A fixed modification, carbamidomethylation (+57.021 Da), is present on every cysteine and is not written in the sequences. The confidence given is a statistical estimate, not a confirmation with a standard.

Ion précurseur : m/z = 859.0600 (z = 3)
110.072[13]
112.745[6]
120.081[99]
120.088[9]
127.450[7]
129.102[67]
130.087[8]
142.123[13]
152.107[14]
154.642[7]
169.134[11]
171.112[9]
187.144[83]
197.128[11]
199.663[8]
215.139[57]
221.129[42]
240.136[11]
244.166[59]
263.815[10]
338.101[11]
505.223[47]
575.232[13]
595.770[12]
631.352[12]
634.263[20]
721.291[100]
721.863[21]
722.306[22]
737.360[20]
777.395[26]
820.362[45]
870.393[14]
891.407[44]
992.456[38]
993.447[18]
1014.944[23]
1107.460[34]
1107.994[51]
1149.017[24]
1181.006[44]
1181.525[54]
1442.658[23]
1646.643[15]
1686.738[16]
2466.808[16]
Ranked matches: {"LTFGESLM[Oxidation]THAMTFTAVSEKDDQ": "70%", "LTFGESLMTHAM[Oxidation]TFTAVSEKDDQ": "20%"}
Neutral mass: 2574.158 Da
Fragment ions for the leading candidate:
110.072[13] = H immonium
112.745[6] = unknown
120.081[99] = F immonium
120.088[9] = unknown
127.450[7] = unknown
129.102[67] = unknown
130.087[8] = unknown
142.123[13] = unknown
152.107[14] = unknown
154.642[7] = unknown
169.134[11] = unknown
171.112[9] = int. AV
187.144[83] = a2+
197.128[11] = b2-H2O+
199.663[8] = unknown
215.139[57] = b2+
221.129[42] = unknown
240.136[11] = unknown
244.166[59] = unknown
263.815[10] = unknown
338.101[11] = unknown
505.223[47] = y4+
575.232[13] = unknown
595.770[12] = unknown
631.352[12] = unknown
634.263[20] = y5+
721.291[100] = y6+
721.863[21] = unknown
722.306[22] = unknown
737.360[20] = unknown
777.395[26] = unknown
820.362[45] = y7+
870.393[14] = unknown
891.407[44] = y8+
992.456[38] = y9+
993.447[18] = unknown
1014.944[23] = unknown
1107.460[34] = unknown
1107.994[51] = unknown
1149.017[24] = b21-NH3++
1181.006[44] = y21++
1181.525[54] = unknown
1442.658[23] = y13+
1646.643[15] = unknown
1686.738[16] = unknown
2466.808[16] = unknown

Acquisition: Sample: Homo sapiens. The data were collected using HCD fragmentation.